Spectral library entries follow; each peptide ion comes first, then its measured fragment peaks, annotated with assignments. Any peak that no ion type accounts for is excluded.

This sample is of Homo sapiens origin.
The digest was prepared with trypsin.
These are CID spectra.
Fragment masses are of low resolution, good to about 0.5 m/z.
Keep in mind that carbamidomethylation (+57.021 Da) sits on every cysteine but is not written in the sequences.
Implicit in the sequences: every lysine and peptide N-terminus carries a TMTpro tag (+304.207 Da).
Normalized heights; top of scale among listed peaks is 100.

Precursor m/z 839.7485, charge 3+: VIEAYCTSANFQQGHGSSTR
507.39 75 y5
552.88 35 y10++
609.99 42 y11++
645.49 46 y12++
646.47 49 b3
701.38 67 y7
717.52 89 b4
781.09 94 b11++
880.61 100 b5
957.58 44 y9
1006.27 79 b15++
1078.24 43 b17++
1104.69 37 y10
1141.65 29 b7
1172.30 35 b19++
1218.72 31 y11
1228.73 33 b8
Estimated probability: 99%

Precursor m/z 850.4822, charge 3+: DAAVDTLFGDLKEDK
420.32 19 b1
451.47 57 y1
562.39 12 b3
564.55 19 y4++
566.51 18 y2
621.19 100 y5++
661.60 18 b4
695.57 16 y3
707.25 24 y7++
776.53 30 b5
777.57 14 b5 13C
780.89 39 y8++
878.77 11 y10-H2O++
928.53 31 b12++
945.28 14 y11++
990.71 16 b7
991.67 11 b7 13C
993.03 27 b13++
1050.53 100 b14++
1065.68 16 y14++
Estimated probability: 99%